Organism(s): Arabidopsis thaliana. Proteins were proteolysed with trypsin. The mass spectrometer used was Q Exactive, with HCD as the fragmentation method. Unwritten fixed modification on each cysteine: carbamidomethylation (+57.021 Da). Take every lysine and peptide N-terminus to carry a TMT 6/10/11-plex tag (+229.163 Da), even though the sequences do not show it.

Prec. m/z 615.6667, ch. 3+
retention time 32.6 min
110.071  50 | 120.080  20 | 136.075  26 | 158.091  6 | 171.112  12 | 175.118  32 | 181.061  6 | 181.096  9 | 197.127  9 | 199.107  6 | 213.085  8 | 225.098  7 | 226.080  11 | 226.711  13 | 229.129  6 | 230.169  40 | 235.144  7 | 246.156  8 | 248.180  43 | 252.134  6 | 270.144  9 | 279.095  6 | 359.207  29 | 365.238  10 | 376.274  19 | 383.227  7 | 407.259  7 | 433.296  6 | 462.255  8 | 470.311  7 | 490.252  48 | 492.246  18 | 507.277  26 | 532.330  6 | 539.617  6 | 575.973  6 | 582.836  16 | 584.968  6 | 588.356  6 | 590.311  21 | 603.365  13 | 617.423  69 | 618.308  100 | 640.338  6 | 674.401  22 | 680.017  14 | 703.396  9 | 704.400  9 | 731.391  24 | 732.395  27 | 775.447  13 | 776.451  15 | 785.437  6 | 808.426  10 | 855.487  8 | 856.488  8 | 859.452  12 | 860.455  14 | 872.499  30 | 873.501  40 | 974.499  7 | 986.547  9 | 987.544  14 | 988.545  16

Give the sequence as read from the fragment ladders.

A neutral mass of 1843.978 Da follows from the precursor at m/z 615.6667 with charge 3+.

y ladder (C-terminus first), start = water + proton (19.018):
y1 175.118: +156.100 = R
y2 246.156: +71.038 = A
y? 603.365: +357.209 = a gap that this step does not resolve
y? 674.401: +71.036 = A
y? 775.447: +101.046 = T
y? 872.499: +97.052 = P
y? 986.547: +114.048 = N
What is left from the last y ion to MH+: 858.44 = a gap that this step does not resolve

The b ions, taken from the N-terminus, build up from a proton (1.007):
b1 359.207: +358.200 = E with the terminal +229.16
b2 490.252: +131.045 = M
b3 618.308: +128.056 = Q
b4 731.391: +113.083 = L/I
b5 859.452: +128.061 = Q

Partial sequence: EMQLQNPTA[gap 357.209]AR. Leu and Ile weigh the same, so both are written L.

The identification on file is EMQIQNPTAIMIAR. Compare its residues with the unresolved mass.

357.209 Da is IMI, whose residues add up to 357.209.
Calculated mass 1843.985 Da; observed 1843.978 Da.

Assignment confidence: almost certain, 99%
Fragment matches: y1 (175.118) | y2 (246.156) | y5 (603.365) | y6 (674.401) | y7 (775.447) | y8 (872.499) | y9 (986.547) | b1 (359.207) | b2 (490.252) | b3 (618.308) | b4 (731.391) | b5 (859.452) | y1-NH3 (158.091) | y2-NH3 (229.129) | y8-NH3 (855.487) | a2 (462.255) | a3 (590.311) | a4 (703.396) | int PTA-H2O (252.134) | int PTA (270.144) | int PTAI (383.227) | cleaved tag (230.169) | y8-NH3 iso1 (856.488)